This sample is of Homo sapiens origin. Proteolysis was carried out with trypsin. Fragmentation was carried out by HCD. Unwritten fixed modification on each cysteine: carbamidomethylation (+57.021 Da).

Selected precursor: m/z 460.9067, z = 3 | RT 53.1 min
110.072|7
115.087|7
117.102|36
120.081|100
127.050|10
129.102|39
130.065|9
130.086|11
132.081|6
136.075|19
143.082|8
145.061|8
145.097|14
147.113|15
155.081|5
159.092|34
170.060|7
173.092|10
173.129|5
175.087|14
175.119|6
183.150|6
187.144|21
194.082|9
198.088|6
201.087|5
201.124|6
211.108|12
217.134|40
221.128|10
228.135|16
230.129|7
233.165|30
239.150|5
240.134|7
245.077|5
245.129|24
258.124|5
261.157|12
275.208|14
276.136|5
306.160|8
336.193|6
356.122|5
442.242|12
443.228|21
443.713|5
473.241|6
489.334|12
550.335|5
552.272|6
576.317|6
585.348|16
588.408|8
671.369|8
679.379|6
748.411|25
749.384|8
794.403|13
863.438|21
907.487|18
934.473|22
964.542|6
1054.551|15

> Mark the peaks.
y1 (147.113); y5 (585.348); y6 (748.411); y7 (863.438); y8 (934.473); b2 (261.157); y1-H2O (129.102); y1-NH3 (130.086); y9-NH3^2+ (552.272); a2 (233.165); Imm-F (120.081); Imm-Y (136.075); Imm-W (159.092)

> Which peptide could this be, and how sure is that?
LFWADYGQRPK
ID confidence: near certain, 99%
Other contenders: none